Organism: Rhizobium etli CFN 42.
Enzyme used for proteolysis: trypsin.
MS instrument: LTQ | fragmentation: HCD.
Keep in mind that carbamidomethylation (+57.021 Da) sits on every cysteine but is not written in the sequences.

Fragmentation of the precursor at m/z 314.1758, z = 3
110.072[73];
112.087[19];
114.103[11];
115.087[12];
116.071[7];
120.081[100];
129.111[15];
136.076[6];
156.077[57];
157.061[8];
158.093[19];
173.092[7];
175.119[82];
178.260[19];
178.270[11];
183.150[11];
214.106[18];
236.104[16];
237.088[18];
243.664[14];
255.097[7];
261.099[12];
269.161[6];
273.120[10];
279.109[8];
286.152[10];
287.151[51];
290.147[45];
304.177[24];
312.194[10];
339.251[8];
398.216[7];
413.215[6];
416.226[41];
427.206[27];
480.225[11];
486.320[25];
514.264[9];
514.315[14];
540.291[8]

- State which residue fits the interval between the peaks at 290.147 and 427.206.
  Gap: 137.059 | Match: histidine (H) | Residue mass: 137.059

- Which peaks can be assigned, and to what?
  175.12 (y1 +R), 290.15 (y2 +D), 427.21 (y3 +H), 214.11 (y3^2+), 540.29 (y4 +L), 304.18 (b2 +FR), 514.32 (b4 +PL), 158.09 (y1-17), 273.12 (y2-17), 287.15 (b2-17), 486.32 (a4), 110.07 (immonium H), 112.09 (immonium R-17), 120.08 (immonium F)

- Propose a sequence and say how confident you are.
  FRPLHDR
Certainty: secure, 99%

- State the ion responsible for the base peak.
  m/z 120.081 is assigned as immonium F, that is, the immonium ion of phenylalanine.

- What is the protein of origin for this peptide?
  Co-chaperonin GroES (groESch2, Q2KAU3), residues 3 to 9 (shared; other genes: 2).

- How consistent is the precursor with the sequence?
  Theoretical m/z = 314.1752, thus error = +1.8 ppm.

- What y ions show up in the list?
  y1, y2, y3 and y4.